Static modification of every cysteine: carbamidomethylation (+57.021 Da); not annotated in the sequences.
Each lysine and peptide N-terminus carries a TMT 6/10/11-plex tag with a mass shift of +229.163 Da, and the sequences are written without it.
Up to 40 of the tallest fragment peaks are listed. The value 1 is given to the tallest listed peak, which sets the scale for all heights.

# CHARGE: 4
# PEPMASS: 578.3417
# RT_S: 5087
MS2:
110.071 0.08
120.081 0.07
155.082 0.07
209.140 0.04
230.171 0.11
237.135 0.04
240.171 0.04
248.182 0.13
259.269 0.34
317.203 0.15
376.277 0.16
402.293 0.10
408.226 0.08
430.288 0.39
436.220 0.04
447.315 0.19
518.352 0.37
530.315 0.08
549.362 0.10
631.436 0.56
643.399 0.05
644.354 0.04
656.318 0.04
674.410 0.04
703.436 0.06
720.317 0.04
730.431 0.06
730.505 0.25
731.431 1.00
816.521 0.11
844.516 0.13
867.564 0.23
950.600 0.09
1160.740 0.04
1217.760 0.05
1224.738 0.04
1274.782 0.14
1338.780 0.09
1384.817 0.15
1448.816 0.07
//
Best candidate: SIFPGIQGGPLM[+15.9949]HVIAAK
Probability correct: 0.99
Could also be: none in contention
Molecular formula: C101[13C]8H178N24[15N]2O26S
Intensity explained: 80%
From protein: Serine hydroxymethyltransferase (glyA, P39148)
Position in protein: 249-266
Assignments: 110.071 immonium H | 120.081 immonium F | 155.082 int(PG) | 209.140 int(HV-CO) | 230.171 tag ion | 237.135 int(HV) | 317.203 b1 | 376.277 y1 | 402.293 a2 | 430.288 b2 | 447.315 y2 | 518.352 y3 | 549.362 a3 | 631.436 y4 | 674.410 b4 | 703.436 a5 | 730.505 y5 | 731.431 b5 | 816.521 a6 | 844.516 b6 | 867.564 y6 | 950.600 y7-CH4SO | 1160.740 y9-CH4SO | 1217.760 y10-CH4SO | 1224.738 y9 | 1274.782 y11-CH4SO | 1338.780 y11

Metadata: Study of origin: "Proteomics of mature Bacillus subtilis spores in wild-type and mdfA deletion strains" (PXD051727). The origin of the sample is Bacillus subtilis PY79. Experimental condition: strain: PY79; material: mature spores; extract: high pH reversed-phase peptide fraction; fraction: 8. Digest: trypsin. What were the spectra measured on? Orbitrap Fusion.